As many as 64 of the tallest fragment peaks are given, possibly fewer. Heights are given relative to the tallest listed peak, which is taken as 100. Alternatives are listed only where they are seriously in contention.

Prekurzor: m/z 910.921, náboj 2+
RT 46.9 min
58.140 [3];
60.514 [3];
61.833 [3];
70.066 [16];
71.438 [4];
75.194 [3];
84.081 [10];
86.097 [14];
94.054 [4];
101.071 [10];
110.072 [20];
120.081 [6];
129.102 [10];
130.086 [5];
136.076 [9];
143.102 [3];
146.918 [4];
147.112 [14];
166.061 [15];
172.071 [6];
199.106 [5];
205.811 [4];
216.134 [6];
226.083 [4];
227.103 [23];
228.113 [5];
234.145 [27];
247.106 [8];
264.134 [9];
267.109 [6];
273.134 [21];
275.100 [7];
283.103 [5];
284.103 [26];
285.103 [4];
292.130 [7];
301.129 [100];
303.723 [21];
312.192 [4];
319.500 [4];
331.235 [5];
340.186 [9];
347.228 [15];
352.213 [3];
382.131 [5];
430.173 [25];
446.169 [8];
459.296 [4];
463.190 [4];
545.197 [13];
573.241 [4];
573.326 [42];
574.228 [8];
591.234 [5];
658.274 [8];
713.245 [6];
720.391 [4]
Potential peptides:
- YHEDLGADEAFPELSK (confidence 99%)
Molecular formula: C81H117N19O29 | Calculated mass: 1819.8265 Da | Bond coverage: 9 of 15 | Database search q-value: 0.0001 | Protein match: Isoleucine--tRNA ligase (ileS, A0A3F3H804) | Position in protein: 897-912 | Protein's organism: Fructobacillus tropaeoli
Fragment ions: 70.066 = imm(P); 84.081 = imm(K-NH3); 86.097 = imm(L/I); 110.072 = imm(H); 120.081 = imm(F); 129.102 = y1-H2O; 130.086 = y1-NH3; 136.076 = imm(Y); 147.112 = y1; 199.106 = internal PE-CO; 216.134 = y2-H2O; 227.103 = internal PE; 234.145 = y2; 267.109 = internal HE; 273.134 = a2; 301.129 = b2; 340.186 = internal PEL; 347.228 = y3; 430.173 = b3; 545.197 = b4; 573.326 = y5; 658.274 = b5; 720.391 = y6

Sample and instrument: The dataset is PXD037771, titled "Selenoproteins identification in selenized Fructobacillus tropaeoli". The biological material was derived from Fructobacillus tropaeoli. Recorded for this sample: strain: CRL 2034; material: cell-free extract; medium: MRSf; time: 24 h growth; extract: size-exclusion chromatography selenium peak fraction, trypsin digest. enzyme=trypsin. Peptides were fragmented with HCD and the spectra were recorded on Q Exactive HF.